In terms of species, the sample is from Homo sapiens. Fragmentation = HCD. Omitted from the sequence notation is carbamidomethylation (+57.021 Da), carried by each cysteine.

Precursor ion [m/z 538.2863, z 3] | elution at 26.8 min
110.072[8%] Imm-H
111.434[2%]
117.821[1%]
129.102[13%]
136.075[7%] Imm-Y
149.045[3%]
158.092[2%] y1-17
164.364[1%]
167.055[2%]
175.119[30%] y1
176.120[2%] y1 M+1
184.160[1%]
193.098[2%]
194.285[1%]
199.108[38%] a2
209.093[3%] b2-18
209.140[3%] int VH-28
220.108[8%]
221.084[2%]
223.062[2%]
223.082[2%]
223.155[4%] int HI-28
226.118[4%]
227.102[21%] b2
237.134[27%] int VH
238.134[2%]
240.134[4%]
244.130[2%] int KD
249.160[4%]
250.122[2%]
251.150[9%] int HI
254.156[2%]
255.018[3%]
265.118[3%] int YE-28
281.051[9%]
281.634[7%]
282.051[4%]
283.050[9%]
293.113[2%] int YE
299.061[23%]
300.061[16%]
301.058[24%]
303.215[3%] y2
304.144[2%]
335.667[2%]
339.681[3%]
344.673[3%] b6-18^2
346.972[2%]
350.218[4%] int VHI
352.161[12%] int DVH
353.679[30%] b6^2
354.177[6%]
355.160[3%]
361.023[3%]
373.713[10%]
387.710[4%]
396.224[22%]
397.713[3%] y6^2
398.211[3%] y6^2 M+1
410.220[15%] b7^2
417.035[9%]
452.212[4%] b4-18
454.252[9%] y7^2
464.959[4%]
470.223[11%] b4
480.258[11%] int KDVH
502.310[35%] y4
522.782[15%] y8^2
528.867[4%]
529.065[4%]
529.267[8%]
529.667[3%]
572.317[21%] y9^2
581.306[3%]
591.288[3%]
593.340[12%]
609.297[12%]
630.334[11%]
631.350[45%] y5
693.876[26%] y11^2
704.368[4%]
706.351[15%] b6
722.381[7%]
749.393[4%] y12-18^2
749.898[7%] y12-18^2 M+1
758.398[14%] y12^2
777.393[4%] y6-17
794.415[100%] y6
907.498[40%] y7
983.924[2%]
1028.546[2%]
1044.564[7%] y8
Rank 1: PEKDVHIYEAQKR
Assignment confidence: secure
Alternatives: nothing close
Modifications: none
Molecular formula: C71H113N21O22
Bonds covered: 10 of 12
Source protein: Protein N-lysine methyltransferase METTL21A (METTL21A, Q8WXB1)
Observed mass: 1611.837 Da
Stretches of unproven order: K3-D4, A10-Q11